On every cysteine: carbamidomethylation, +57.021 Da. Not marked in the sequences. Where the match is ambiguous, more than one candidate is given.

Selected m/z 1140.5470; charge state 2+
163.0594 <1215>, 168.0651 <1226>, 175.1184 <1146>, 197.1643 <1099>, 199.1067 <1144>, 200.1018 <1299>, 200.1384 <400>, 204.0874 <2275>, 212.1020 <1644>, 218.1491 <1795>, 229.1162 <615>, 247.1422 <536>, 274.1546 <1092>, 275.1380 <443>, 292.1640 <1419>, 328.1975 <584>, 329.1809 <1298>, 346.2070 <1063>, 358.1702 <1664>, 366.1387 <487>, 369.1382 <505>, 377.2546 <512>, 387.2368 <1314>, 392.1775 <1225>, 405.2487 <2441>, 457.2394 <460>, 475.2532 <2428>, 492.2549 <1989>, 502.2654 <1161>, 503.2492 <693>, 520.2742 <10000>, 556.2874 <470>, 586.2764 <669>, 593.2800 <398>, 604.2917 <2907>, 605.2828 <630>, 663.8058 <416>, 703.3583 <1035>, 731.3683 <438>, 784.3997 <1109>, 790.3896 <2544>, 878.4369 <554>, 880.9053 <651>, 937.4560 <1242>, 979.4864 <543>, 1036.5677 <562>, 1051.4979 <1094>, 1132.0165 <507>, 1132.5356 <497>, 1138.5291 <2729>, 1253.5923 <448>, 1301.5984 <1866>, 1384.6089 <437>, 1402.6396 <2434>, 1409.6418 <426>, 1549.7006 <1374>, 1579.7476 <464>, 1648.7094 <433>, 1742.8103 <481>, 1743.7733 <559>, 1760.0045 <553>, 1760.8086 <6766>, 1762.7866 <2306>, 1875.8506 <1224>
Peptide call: KYIDPNFTYSNFSVEEQAK
Reliability: very strong, 99%
PTMs: none
Molecular formula: C104H150N24O34
Calculated monoisotopic mass: 2279.0746 Da
Precursor error: +2.1 ppm
Cleavages seen: 15 of 18
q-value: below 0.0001
Protein match: RmlD-like substrate binding domain-containing protein (PHATRDRAFT_23281, B7GAV2)
Taxon: Phaeodactylum tricornutum
Neutral mass: 2279.079 Da
Stretches of unproven order: K1-Y2, P5-N6, A18-K19
Fragment matches:
  200.1018 int. QA
  200.1384 y2-H2O
  212.1020 int. PN
  218.1491 y2
  229.1162 int. ID
  274.1546 b2-H2O
  275.1380 b2-NH3
  292.1640 b2
  328.1975 y3-H2O
  329.1809 y3-NH3
  346.2070 y3
  377.2546 a3
  387.2368 b3-H2O
  392.1775 int. YID
  405.2487 b3
  457.2394 y4-H2O
  475.2532 y4
  502.2654 b4-H2O
  503.2492 b4-NH3
  520.2742 b4
  586.2764 y5-H2O
  604.2917 y5
  663.8058 b11-NH3++
  703.3583 y6
  731.3683 b6
  790.3896 y7
  878.4369 b7
  880.9053 y15++
  937.4560 y8
  979.4864 b8
  1051.4979 y9
  1132.0165 prec-NH3++
  1138.5291 y10
  1301.5984 y11
  1402.6396 y12
  1549.7006 y13
  1742.8103 y15-H2O
  1743.7733 y15-NH3
  1760.8086 y15
  1875.8506 y16

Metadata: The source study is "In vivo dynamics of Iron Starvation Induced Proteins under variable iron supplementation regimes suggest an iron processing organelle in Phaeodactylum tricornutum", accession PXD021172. Species of origin: Phaeodactylum tricornutum. Conditions of this sample: material: cells. The protease here was trypsin. Note that the instrument was Q Exactive Plus.